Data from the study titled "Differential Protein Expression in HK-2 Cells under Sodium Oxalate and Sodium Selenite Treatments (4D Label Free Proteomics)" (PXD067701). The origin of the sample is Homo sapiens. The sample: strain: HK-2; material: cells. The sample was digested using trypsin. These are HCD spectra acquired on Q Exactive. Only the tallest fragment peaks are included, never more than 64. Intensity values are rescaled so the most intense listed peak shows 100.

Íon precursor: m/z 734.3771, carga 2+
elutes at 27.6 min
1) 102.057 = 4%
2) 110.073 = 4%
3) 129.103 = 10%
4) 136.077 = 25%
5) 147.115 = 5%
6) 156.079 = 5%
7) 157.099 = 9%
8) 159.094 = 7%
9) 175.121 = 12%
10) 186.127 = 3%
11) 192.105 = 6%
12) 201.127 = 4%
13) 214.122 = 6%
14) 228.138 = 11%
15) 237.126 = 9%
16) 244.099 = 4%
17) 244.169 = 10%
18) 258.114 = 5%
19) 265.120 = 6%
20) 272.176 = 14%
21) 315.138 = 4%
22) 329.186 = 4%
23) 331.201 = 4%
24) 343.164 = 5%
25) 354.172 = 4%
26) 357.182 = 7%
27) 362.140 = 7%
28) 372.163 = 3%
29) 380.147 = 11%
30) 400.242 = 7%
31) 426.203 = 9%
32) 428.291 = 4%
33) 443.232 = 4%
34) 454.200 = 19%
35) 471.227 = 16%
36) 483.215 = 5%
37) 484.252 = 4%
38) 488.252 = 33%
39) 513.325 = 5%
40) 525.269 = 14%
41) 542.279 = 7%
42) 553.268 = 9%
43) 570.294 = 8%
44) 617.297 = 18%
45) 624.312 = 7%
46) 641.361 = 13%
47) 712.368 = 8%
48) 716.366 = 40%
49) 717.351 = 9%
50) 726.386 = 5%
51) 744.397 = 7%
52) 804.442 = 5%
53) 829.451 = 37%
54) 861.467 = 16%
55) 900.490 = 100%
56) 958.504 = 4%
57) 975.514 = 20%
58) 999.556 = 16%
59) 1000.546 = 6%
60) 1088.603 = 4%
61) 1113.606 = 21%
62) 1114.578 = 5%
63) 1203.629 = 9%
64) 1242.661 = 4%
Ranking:
1. YTDLNGYQIQPR (0.99)
Calculated mass: 1466.7154 Da
Mass error: +16.5 ppm
Explained intensity: 27%
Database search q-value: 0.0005
Source protein: Alpha-mannosidase 2 (MAN2A1, Q16706)
Residues: 893-904
Residues the ladder does not order: Y1-T2, Y7-Q8
Peak annotations: {"y1": 175.12, "y2": 272.18, "y3": 400.24, "y4": 513.33, "y6": 804.44, "y7": 861.47, "y8": 975.51, "y8²⁺": 488.25, "y9": 1088.60, "y10": 1203.63, "b2": 265.12, "b3": 380.15, "b3-H2O": 362.14, "a2": 237.13, "int(DLN)": 343.16, "immonium Y": 136.08}